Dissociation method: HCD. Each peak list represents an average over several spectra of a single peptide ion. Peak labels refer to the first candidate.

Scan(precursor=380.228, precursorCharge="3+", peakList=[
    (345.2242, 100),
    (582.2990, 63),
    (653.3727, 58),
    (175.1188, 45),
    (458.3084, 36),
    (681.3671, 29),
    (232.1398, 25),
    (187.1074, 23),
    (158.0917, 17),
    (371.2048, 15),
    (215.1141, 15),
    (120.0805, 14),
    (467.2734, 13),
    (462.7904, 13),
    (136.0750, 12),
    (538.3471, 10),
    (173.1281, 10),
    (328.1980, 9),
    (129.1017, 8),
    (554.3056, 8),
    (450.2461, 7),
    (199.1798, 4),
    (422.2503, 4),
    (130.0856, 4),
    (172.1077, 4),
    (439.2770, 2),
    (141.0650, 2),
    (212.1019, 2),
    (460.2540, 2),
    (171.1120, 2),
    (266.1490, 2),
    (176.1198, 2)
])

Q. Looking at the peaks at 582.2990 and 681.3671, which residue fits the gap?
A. The observed gap, 99.0681, agrees with the residue mass of valine (V), 99.0684.

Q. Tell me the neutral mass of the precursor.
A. (m/z − 1.00728) × 3 = 1137.662 Da.

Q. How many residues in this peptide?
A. 10 residues in total.

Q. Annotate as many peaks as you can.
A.
175.12 → y1 +R
232.14 → y2 +G
345.22 → y3 +L
458.31 → y4 +I
462.79 → y8^2+
371.20 → b3 +DVR
582.30 → b5 +PN
681.37 → b6 +V
158.09 → y1-NH3
215.11 → y2-NH3
328.20 → y3-NH3
450.25 → b4-H2O
187.11 → a2
554.31 → a5
653.37 → a6
171.11 → LG internal
212.10 → PN internal
467.27 → VRPN internal
176.12 → y1 isotope

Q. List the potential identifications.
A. {"DVRPNVILGR": 0.99}

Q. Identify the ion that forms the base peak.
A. m/z 345.2242 is y3: the last 3 residues (LGR), charge 1+.